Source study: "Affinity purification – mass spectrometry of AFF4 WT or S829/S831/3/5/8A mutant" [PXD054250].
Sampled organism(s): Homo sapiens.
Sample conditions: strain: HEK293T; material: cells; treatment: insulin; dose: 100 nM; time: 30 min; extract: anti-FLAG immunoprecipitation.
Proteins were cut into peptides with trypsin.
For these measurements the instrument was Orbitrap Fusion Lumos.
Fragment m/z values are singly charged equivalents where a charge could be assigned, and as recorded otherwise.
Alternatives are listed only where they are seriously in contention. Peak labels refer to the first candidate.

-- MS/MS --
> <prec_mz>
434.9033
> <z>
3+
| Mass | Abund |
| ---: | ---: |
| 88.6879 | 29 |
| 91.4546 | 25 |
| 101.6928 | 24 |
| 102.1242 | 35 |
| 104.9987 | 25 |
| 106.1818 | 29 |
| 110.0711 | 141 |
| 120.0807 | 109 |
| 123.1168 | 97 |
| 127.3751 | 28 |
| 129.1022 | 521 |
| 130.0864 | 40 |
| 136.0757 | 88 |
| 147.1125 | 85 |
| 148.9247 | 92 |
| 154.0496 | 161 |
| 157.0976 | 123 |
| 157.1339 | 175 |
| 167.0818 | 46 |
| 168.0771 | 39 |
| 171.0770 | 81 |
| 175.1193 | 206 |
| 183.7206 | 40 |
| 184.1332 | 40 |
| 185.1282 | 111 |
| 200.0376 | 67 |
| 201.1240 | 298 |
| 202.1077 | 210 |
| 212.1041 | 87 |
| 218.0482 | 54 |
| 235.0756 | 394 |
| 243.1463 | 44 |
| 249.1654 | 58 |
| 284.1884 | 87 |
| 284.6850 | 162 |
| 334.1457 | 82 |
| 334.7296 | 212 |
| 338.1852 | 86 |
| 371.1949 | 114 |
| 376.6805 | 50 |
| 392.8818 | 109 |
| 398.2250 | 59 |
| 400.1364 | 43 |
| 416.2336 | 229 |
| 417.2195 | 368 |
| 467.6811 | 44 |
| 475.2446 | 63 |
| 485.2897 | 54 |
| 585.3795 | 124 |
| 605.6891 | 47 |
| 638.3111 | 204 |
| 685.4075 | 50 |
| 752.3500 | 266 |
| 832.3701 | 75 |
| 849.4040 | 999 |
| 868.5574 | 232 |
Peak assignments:
175.1193	y1
338.1852	y2
475.2446	y3
638.3111	y4
752.3500	y5
376.6805	y5²⁺
849.4040	y6
157.0976	b2
832.3701	y6-NH3
129.1022	a2
110.0711	Imm-H
136.0757	Imm-Y
ID: GVLAIPNYHYR - 0.99
Mods: none
Molecular formula: C61H91N17O15
Mass error: +0.0 ppm
Matched intensity: 38%
Bonds covered: 7 of 10
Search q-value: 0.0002
Protein's organism: Homo sapiens
Order not fixed by the main ion series: G1-V2, L3-I5